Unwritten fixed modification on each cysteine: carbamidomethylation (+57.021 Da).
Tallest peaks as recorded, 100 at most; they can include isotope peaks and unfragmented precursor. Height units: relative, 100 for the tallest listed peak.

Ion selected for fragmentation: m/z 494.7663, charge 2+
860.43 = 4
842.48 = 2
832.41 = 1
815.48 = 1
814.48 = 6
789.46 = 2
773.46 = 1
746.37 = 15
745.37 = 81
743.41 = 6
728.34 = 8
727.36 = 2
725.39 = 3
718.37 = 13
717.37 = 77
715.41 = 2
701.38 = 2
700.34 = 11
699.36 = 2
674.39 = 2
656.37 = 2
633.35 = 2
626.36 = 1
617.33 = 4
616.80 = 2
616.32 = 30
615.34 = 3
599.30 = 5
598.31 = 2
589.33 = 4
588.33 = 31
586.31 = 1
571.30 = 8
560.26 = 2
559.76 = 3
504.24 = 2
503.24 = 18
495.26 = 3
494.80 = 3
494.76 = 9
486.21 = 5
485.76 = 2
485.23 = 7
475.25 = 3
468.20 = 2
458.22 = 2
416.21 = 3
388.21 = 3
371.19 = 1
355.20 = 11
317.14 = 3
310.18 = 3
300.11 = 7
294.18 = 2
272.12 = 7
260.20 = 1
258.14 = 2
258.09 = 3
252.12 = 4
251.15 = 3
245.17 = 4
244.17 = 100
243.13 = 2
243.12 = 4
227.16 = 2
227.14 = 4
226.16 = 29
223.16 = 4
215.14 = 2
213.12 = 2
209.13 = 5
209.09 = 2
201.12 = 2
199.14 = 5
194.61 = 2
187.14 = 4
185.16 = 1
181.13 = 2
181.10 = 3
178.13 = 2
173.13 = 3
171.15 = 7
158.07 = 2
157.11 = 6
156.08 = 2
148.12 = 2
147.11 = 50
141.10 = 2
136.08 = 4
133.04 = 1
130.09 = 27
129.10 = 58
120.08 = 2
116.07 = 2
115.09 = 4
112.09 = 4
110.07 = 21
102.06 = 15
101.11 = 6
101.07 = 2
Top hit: RCVSLEPK
P(correct): 0.99
Lower-ranked matches: none close
Modifications: only the fixed ones
Elemental formula: C41H73N13O13S
Monoisotopic mass: 987.5172 Da
Share of listed intensity explained: 78%
Bond coverage: 6 of 7
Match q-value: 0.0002
Species: Mus musculus
Observed mass: 987.518 Da
Order taken from the database: R1-C2
Interpreted peaks: 101.11 = immonium K; 102.06 = immonium E; 112.09 = immonium R-NH3; 129.10 = y1-H2O; 130.09 = y1-NH3; 133.04 = immonium C(cam); 147.11 = y1; 148.12 = y1 M+1; 173.13 = int(SL-CO); 201.12 = int(SL); 215.14 = int(LE-CO); 226.16 = y2-H2O; 227.14 = y2-NH3; 227.16 = y2-H2O M+1; 243.12 = b4-H2O^2+; 243.13 = int(LE); 244.17 = y2; 245.17 = y2 M+1; 252.12 = b4^2+; 300.11 = b2-NH3; 317.14 = b2; 355.20 = y3-H2O; 388.21 = a3; 416.21 = b3; 475.25 = a4; 485.23 = b4-H2O; 485.76 = p-H2O^2+; 486.21 = b4-NH3; 494.76 = p^2+; 495.26 = p^2+ M+1; 503.24 = b4; 504.24 = b4 M+1; 588.33 = a5; 589.33 = a5 M+1; 598.31 = b5-H2O; 599.30 = b5-NH3; 616.32 = b5; 617.33 = b5 M+1; 717.37 = a6; 718.37 = a6 M+1; 727.36 = b6-H2O; 728.34 = b6-NH3; 745.37 = b6; 746.37 = b6 M+1

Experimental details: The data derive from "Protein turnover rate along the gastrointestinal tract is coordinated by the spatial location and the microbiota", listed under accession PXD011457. Sample organism: Mus musculus. Conditions of this sample: fraction: SAX fraction pH 11. Enzyme: trypsin. Which fragmentation method? HCD.